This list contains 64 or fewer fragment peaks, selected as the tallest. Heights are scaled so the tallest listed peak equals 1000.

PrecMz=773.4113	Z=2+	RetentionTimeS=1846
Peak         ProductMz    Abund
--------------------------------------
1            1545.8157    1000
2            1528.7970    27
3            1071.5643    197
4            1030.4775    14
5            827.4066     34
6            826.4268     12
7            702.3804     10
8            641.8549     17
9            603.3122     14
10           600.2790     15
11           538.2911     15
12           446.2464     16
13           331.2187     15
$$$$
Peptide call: FVLN(+0.98)GAVVQNGDRR
Probability correct: 0.85
Also possible: something unlisted [0.15]
Modified residues: deamidation on N4
Chemical formula: C66H108N22O21
Monoisotopic mass: 1544.8059 Da
Mass error: +1.4 ppm
Share of listed intensity explained: 95%
Cleavages seen: 5 of 13
Protein: Probable flagellum biosynthesis repressor protein FlbT (flbT, B8H5S2)
Species: Caulobacter vibrioides
Neutral mass: 1544.808 Da
Order not shown by the fragments: F1-N4, G5-A6, V8-G11
Peaks accounted for: 331.2187 (y2); 446.2464 (y3); 1071.5643 (y10); 603.3122 (b6); 702.3804 (b7); 600.2790 (y5-17); 826.4268 (y7-18); 827.4066 (y7-17); 1545.8157 (precursor)

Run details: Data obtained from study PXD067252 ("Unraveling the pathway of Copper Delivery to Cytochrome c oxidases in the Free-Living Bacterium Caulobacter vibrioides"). Sampled organism(s): Caulobacter vibrioides NA1000. Recorded for this sample: strain: NA1000; material: whole cells. The digesting enzyme was trypsin. The measurements were made on timsTOF Pro.